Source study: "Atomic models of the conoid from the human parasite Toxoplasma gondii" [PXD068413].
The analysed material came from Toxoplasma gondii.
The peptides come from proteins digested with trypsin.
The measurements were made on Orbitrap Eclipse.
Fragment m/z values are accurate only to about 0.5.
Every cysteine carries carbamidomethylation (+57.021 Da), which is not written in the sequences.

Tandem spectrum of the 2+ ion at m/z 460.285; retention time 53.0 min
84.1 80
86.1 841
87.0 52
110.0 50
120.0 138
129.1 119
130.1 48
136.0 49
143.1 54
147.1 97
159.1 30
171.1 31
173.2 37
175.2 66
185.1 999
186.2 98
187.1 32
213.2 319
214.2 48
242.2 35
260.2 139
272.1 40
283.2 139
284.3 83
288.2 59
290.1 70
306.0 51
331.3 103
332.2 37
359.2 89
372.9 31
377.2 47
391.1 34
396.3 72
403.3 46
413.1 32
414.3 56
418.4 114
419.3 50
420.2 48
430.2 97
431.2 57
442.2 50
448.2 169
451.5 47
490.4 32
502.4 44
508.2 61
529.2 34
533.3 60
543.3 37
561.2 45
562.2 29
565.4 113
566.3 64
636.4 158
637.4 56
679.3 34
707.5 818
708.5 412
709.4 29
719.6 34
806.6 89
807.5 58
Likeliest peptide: LVAAFSALK
Certainty: firm
Could also be: none found
Modifications: none
Molecular formula: C44H74N10O11
Explained intensity: 56%
Backbone bonds with an ion: 8 of 8
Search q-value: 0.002
Order taken from the database: none
Peaks accounted for:
147.1,y1
260.2,y2
331.3,y3
418.4,y4
565.4,y5
283.2,y5 2+
636.4,y6
707.5,y7
806.6,y8
213.2,b2
284.3,b3
502.4,b5
129.1,y1-H2O
185.1,a2
120.0,F immonium
637.4,y6 M+1
708.5,y7 M+1
807.5,y8 M+1